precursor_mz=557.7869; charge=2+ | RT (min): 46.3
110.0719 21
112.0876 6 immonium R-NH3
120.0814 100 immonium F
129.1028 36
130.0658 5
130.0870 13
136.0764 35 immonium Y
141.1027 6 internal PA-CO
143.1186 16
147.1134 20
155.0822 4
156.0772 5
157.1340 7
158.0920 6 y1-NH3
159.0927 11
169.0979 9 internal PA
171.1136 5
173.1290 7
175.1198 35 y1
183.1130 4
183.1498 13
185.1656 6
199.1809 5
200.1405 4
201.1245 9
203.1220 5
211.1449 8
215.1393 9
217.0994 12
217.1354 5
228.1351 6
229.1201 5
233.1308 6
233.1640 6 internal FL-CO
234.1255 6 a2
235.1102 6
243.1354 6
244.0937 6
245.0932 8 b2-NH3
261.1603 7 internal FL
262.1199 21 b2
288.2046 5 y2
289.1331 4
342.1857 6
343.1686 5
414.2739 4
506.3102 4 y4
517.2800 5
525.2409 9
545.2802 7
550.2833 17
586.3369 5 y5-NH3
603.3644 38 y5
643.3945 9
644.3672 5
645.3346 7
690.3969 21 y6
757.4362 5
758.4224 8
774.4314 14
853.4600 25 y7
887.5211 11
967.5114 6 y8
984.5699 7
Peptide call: FNYSPAFLR (99%)
Molecular formula: C54H75N13O13 | Calculated monoisotopic mass: 1113.5607 Da | Precursor error: -1.3 ppm | Intensity explained: 47%

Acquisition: Enzyme used for proteolysis: trypsin. The spectra were recorded with HCD fragmentation.